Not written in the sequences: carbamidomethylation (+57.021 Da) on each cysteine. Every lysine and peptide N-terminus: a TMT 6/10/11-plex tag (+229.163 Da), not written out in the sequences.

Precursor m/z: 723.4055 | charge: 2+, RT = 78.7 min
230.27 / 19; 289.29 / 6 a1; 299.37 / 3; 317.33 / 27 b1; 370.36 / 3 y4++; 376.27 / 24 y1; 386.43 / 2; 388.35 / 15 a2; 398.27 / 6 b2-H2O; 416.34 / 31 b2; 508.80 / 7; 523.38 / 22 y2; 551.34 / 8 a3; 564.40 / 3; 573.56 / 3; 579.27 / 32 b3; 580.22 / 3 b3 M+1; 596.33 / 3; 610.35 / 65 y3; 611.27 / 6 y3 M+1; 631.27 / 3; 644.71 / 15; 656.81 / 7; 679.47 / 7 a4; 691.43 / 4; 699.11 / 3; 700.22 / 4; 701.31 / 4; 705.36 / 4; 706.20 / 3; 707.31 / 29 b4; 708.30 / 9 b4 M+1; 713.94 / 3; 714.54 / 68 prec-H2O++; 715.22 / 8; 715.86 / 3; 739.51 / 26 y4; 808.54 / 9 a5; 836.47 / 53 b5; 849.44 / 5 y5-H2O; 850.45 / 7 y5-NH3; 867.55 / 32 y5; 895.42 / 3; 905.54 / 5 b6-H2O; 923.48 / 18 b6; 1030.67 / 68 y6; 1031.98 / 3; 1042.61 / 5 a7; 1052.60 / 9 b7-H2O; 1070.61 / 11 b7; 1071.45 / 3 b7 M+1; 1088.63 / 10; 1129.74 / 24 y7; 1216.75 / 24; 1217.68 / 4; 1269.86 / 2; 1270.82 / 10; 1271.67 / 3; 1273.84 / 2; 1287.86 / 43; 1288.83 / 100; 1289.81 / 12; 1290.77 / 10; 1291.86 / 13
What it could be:
1) SVYQESFK: confident, 99%
Modifications: only the fixed ones; Elemental formula: C61[13C]8H106N12[15N]2O19; Error: -0.2 ppm; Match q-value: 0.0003; Source protein: Uncharacterized protein (PAPYR_3384, A0ABQ8USP0); Position in protein: 71-78; Taxon: Paratrimastix pyriformis; Precursor neutral mass: 1444.796 Da

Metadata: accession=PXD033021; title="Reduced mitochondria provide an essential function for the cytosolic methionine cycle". Species sampled: Paratrimastix pyriformis. The sample: material: cells; tmt channels: differential centrifugation subcellular fractions (LOPIT). Proteins were digested with trypsin. Spectra were acquired by CID fragmentation; the instrument was Orbitrap Fusion. Expect fragment mass errors of up to 0.5 m/z.